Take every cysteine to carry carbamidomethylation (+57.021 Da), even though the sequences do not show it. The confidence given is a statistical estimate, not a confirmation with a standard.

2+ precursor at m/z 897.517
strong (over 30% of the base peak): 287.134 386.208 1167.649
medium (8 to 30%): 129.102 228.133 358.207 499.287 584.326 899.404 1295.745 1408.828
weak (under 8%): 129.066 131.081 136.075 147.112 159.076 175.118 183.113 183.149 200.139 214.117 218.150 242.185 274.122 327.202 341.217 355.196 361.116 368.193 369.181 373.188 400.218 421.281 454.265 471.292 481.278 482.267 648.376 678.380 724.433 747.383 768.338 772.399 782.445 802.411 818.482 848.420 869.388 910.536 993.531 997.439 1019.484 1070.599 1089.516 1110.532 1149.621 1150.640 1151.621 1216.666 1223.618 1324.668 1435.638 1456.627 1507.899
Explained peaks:
mz,ion
1167.649,y10
287.134,b3
1295.745,y11
1408.828,b13
499.287,b5
584.326,y10^2
228.133,int. QV
200.139,int. QV-CO
341.217,int. QVI
1070.599,y9
175.118,y1
242.185,int. IK
471.292,a5
159.076,b2
648.376,y11^2
368.193,b4-H2O
369.181,b4-NH3
481.278,b5-H2O
747.383,y6
724.433,b7
1507.899,y13
131.081,a2
818.482,y14^2
421.281,int. PPLI
Leading candidate: SAQVIKPPLIFVDPNR
Match confidence: 99%
Theoretical neutral mass: 1793.0200 Da; Explained intensity: 54%; Protein match: Treacle protein (TCOF1, Q13428); Residues: 951-966; Measured neutral mass: 1793.019 Da

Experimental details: The sample was obtained from Homo sapiens. Recorded for this sample: strain: K562; treatment: none (nuclear proteome); extract: nuclear extract, FASP digest; method: label-free, SAX fractionation; fraction: SAX pH 11. Ions fragmented via HCD.